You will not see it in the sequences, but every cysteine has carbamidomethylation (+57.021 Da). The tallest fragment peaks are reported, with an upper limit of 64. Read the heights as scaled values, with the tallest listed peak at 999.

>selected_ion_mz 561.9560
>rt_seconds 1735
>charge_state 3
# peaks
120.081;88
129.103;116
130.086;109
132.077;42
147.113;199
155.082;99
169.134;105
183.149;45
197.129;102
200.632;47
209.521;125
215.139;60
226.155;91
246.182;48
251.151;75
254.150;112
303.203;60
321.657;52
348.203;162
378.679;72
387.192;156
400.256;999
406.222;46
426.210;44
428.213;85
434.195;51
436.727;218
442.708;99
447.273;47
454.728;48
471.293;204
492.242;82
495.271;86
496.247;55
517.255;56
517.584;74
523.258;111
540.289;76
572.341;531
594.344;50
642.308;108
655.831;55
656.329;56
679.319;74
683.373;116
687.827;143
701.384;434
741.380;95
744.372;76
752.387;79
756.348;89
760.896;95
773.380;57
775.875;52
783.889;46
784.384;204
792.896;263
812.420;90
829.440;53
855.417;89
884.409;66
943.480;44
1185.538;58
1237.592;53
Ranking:
1. VPLHFM(+15.99)NQETAPGVK	99%
Formula: C75H118N20O22S
Calculated monoisotopic mass: 1682.8450 Da
Matched intensity: 76%
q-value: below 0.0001
From protein: Large ribosomal subunit protein bL25 (rplY, Q0KEP9)
Organism: Cupriavidus necator
Precursor neutral mass: 1682.846 Da
Order not fixed by the main ion series: none
Marked peaks:
imm F	120.081
y1-H2O	129.103
y1-NH3	130.086
y1	147.113
internal PG	155.082
a2	169.134
b2	197.129
y4^2+	200.632
y2	246.182
internal LH	251.151
internal PGV	254.150
y3	303.203
internal PLH	348.203
y4	400.256
y8-H2O^2+	406.222
b7^2+	428.213
b4	447.273
y5	471.293
b8^2+	492.242
internal PLHF	495.271
y6	572.341
b5	594.344
internal PLHFM(+15.99)	642.308
y12-CH4SO^2+	655.831
y12-CH4SO^2+ iso1	656.329
y12-NH3^2+	679.319
y7-H2O	683.373
y12^2+	687.827
y7	701.384
b6	741.380
y13^2+	744.372
internal PLHFM(+15.99)N	756.348
y14-CH4SO^2+	760.896
y14-H2O^2+	783.889
y14-NH3^2+	784.384
y14^2+	792.896
y8-NH3	812.420
y8	829.440
b7	855.417
y9	943.480
y11	1237.592

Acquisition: The sample material stems from Cupriavidus necator H16. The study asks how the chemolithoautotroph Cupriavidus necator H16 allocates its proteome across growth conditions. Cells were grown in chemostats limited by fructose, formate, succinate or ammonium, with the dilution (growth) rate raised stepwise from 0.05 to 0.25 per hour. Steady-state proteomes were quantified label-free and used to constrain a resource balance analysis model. The sample: strain: H16 (DSM 428); genome: GCA_000009285.2; material: whole cells; setting: chemostat steady state; medium: minimal medium, ammonium limitation (fructose carbon source); dilution rate: 0.25 per hour. enzyme=trypsin. The peptide ions were fragmented by HCD; the mass spectrometer was Q Exactive HF.